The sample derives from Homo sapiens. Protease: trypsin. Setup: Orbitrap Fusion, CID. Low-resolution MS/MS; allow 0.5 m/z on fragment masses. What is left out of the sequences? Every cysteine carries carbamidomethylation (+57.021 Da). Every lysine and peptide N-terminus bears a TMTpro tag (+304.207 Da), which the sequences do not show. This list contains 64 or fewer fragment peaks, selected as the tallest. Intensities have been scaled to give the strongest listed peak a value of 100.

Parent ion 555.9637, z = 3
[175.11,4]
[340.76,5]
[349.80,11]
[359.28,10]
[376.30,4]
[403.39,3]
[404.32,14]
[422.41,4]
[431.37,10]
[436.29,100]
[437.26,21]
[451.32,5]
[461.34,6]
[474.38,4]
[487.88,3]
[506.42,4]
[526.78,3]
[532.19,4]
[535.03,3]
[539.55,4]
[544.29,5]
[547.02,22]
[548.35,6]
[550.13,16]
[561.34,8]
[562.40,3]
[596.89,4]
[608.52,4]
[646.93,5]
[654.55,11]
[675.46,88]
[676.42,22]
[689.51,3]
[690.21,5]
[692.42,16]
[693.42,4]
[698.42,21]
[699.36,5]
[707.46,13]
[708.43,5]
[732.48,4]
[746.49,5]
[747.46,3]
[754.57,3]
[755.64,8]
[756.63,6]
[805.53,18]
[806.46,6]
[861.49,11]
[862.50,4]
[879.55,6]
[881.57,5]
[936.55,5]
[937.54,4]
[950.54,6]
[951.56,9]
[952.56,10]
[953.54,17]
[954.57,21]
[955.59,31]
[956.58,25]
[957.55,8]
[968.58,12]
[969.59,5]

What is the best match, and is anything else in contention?
GSGWLYHSDAIR
ID confidence: 0.99

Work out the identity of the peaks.
y_1	175.11
y_6++	349.80
y_3	359.28
y_7++ or b_2-H2O	431.37
y_4	474.38
y_8++	487.88
b_3	506.42
p-H2O+++	550.13
y_5	561.34
y_5 13C	562.40
b_8++	596.89
b_9++	654.55
b_4	692.42
b_4 13C	693.42
y_6	698.42
y_6 13C	699.36
b_11++	746.49
b_5	805.53
b_5 13C	806.46
y_7	861.49
y_7 13C	862.50
b_6-H2O	950.54
b_6	968.58
b_6 13C	969.59

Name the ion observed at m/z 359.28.
mz=359.28; ion=y_3; description=the last 3 residues (AIR), charge 1+